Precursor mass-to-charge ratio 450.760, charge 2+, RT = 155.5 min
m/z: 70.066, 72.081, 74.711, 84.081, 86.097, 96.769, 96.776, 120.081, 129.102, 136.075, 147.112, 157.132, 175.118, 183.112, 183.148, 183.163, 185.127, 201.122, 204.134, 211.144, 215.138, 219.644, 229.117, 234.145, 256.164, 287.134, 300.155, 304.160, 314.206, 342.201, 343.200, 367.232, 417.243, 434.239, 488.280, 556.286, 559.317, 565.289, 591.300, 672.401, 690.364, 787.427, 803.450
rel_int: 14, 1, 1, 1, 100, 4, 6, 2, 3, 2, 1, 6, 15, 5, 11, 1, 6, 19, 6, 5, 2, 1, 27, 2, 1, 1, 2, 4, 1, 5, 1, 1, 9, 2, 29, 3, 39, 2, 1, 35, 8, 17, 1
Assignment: LDLAALER, probability 0.99
Mods: none; Monoisotopic mass: 899.5076 Da; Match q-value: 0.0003; Neutral mass: 899.505 Da; Order not shown by the fragments: none
Annotation:
86.097  imm. L/I
157.132  int. LA-CO
175.118  y1
185.127  int. LA
201.122  a2
229.117  b2
256.164  int. LAA
287.134  y2-NH3
300.155  int. DLA
304.160  y2
314.206  a3
342.201  b3
417.243  y3
488.280  y4
559.317  y5
672.401  y6
787.427  y7

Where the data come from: The sample: organism: Synechococcus; treatment: cyanophage infection. Proteins were proteolysed with trypsin. Mass spectrometer Q Exactive, fragmentation HCD.